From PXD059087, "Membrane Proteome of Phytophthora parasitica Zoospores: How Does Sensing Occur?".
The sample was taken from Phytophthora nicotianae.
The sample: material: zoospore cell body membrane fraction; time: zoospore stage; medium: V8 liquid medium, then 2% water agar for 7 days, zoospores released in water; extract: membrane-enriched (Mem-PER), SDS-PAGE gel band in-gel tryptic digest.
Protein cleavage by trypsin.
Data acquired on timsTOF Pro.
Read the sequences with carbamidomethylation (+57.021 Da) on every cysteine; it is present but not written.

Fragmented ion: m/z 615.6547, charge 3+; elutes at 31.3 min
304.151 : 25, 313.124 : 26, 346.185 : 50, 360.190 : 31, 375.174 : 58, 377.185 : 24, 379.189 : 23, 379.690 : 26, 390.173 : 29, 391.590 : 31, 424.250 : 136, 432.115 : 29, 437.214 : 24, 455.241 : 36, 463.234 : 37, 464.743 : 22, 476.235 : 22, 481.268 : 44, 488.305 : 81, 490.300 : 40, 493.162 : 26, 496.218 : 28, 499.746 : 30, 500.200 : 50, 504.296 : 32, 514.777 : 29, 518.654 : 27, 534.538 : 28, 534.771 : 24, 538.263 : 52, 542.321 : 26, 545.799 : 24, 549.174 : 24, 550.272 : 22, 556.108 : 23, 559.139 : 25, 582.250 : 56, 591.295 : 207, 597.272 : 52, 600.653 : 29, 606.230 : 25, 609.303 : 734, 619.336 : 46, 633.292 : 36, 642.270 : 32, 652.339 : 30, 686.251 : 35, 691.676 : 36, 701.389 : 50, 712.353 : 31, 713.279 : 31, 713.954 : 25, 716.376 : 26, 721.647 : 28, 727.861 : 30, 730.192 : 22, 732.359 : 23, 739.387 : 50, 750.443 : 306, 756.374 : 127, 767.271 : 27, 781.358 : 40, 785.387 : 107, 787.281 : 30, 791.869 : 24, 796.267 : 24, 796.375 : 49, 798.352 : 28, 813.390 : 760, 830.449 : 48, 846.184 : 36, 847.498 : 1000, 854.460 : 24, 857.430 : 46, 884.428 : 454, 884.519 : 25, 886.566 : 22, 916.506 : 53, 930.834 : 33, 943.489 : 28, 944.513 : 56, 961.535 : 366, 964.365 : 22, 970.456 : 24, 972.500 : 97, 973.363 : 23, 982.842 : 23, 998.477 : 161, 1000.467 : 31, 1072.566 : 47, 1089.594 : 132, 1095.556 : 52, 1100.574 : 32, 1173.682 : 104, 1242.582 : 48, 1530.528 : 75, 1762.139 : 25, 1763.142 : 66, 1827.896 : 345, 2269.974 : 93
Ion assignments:
- 847.50: y_7
- 813.39: b_8
- 609.30: b_6
- 884.43: b_9
- 961.54: y_8
- 750.44: y_6
- 591.30: b_6-H2O
- 998.48: b_10
- 424.25: y_7 2+
- 1089.59: y_10
- 756.37: b_7
- 488.31: y_4
- 944.51: y_8-NH3
- 538.26: b_5
- 701.39: internal PYVIVE
- 1072.57: y_10-NH3
- 481.27: y_8 2+
- 360.19: internal PYV
- 499.75: b_10 2+
- 377.19: internal TAFG
- 854.46: y_16 2+
- 437.21: b_4
Putative IDs:
* HDIATAFGANPYVIVEK, 99%
Modifications: none
Calculated mass: 1843.9468 Da
Matched intensity: 60%
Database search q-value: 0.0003
Measured neutral mass: 1843.942 Da